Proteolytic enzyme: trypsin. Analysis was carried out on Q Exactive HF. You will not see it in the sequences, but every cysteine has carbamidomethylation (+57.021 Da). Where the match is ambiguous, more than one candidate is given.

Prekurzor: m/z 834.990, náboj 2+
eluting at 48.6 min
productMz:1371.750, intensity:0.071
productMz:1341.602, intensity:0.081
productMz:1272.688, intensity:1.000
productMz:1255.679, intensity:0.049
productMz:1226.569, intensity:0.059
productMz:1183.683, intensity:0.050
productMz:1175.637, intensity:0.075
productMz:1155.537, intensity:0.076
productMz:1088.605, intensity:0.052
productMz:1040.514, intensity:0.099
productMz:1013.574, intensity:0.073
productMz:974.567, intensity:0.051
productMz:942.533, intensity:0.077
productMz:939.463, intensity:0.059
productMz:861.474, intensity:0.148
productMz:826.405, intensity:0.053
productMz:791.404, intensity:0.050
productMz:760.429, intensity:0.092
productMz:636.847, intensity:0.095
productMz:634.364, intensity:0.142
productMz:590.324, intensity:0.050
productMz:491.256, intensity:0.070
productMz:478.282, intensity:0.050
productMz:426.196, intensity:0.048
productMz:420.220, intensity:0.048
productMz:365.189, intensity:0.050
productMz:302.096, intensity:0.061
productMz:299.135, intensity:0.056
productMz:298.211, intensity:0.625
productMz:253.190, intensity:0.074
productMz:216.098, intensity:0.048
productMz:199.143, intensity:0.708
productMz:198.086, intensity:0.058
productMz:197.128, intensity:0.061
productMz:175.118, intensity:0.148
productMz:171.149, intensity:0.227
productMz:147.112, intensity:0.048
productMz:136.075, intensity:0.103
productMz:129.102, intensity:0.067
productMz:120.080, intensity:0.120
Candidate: VVVVPSNLTGLVAGSTR (99%)
PTMs: none
Intensity explained: 71%
Bonds covered: 12 of 16
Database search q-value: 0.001
Residues the ladder does not order: G10-L11, G14-T16
Matched peaks:
productMz:1371.750, intensity:0.071, annotation:y14
productMz:1341.602, intensity:0.081, annotation:?
productMz:1272.688, intensity:1.000, annotation:y13
productMz:1255.679, intensity:0.049, annotation:?
productMz:1226.569, intensity:0.059, annotation:?
productMz:1183.683, intensity:0.050, annotation:?
productMz:1175.637, intensity:0.075, annotation:y12
productMz:1155.537, intensity:0.076, annotation:?
productMz:1088.605, intensity:0.052, annotation:y11
productMz:1040.514, intensity:0.099, annotation:?
productMz:1013.574, intensity:0.073, annotation:?
productMz:974.567, intensity:0.051, annotation:y10
productMz:942.533, intensity:0.077, annotation:?
productMz:939.463, intensity:0.059, annotation:?
productMz:861.474, intensity:0.148, annotation:y9
productMz:826.405, intensity:0.053, annotation:?
productMz:791.404, intensity:0.050, annotation:?
productMz:760.429, intensity:0.092, annotation:y8
productMz:636.847, intensity:0.095, annotation:y13²⁺
productMz:634.364, intensity:0.142, annotation:?
productMz:590.324, intensity:0.050, annotation:y6
productMz:491.256, intensity:0.070, annotation:y5
productMz:478.282, intensity:0.050, annotation:?
productMz:426.196, intensity:0.048, annotation:?
productMz:420.220, intensity:0.048, annotation:y4
productMz:365.189, intensity:0.050, annotation:?
productMz:302.096, intensity:0.061, annotation:?
productMz:299.135, intensity:0.056, annotation:int(PSN)
productMz:298.211, intensity:0.625, annotation:b3
productMz:253.190, intensity:0.074, annotation:?
productMz:216.098, intensity:0.048, annotation:int(AGS)
productMz:199.143, intensity:0.708, annotation:b2
productMz:198.086, intensity:0.058, annotation:int(AGS-H2O)
productMz:197.128, intensity:0.061, annotation:int(VP)
productMz:175.118, intensity:0.148, annotation:y1
productMz:171.149, intensity:0.227, annotation:a2
productMz:147.112, intensity:0.048, annotation:?
productMz:136.075, intensity:0.103, annotation:?
productMz:129.102, intensity:0.067, annotation:?
productMz:120.080, intensity:0.120, annotation:?